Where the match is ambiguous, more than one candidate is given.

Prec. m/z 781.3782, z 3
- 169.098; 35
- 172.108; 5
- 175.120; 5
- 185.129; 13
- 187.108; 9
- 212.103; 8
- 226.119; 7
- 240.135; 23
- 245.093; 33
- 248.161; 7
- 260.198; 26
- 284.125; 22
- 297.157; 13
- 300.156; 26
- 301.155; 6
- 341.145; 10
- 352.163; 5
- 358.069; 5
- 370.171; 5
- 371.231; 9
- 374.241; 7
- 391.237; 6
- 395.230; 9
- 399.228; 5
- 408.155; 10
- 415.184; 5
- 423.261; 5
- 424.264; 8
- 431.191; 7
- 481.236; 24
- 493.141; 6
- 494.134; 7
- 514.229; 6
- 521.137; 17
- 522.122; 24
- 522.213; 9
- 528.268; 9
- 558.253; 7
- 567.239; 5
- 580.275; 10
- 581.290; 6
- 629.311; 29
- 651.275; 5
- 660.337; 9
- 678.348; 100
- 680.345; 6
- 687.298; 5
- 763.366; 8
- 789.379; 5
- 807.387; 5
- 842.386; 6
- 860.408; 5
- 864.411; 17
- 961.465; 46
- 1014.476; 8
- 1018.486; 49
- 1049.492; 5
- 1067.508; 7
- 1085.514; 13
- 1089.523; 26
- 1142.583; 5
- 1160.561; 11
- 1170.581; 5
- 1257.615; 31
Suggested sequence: LADVESTSGPGAPAAGPGEPGEFTK
Est. probability: 0.99
Formula: C101H156N26O38; Error: +2.3 ppm; Matched intensity: 70%; Bonds covered: 17 of 24; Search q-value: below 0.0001; Protein match: Chitinase-related protein 1 (BmChiR1, Q9BLI6); Protein positions: 886-910; Protein's organism: Bombyx mori; Precursor neutral mass: 2341.113 Da; Order not shown by the fragments: L1-A2, S6-G9, P10-G11, G21-E22, T24-K25
Assignments: 169.098: int(AP); 185.129: b2; 212.103: int(GPG); 226.119: int(PGA); 240.135: int(APA); 248.161: y2; 284.125: int(PGE); 297.157: int(GAPA); 300.156: b3; 341.145: int(GPGE); 371.231: a4; 395.230: y3; 399.228: b4; 415.184: int(ADVE); 431.191: int(PGEF); 481.236: y9++; 528.268: b5; 567.239: int(PGEPGE); 581.290: y5; 629.311: y13++; 660.337: y6-H2O; 678.348: y6; 789.379: y7-H2O; 807.387: y7; 842.386: b9-H2O; 860.408: b9; 864.411: y8; 961.465: y9; 1014.476: b11; 1018.486: y10; 1067.508: b12-H2O; 1085.514: b12; 1089.523: y11; 1160.561: y12; 1257.615: y13

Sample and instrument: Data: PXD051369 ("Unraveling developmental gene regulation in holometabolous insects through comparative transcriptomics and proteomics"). The sample material stems from Bombyx mori. Developmental time course of the silkworm Bombyx mori covering egg, larval, pupal and adult stages, profiled by paired proteomics and 3' RNA-seq from the same whole-animal samples. Five pooled replicates per timepoint were measured by label-free single-shot proteomics to characterise stage-specific protein dynamics and compare them with transcripts and with Drosophila melanogaster. Experimental condition: material: whole animal; time: pupa, day 3 post-pupation; stage: pupa. Protease used: trypsin. Spectra were acquired by HCD fragmentation; the instrument was Orbitrap Exploris 480.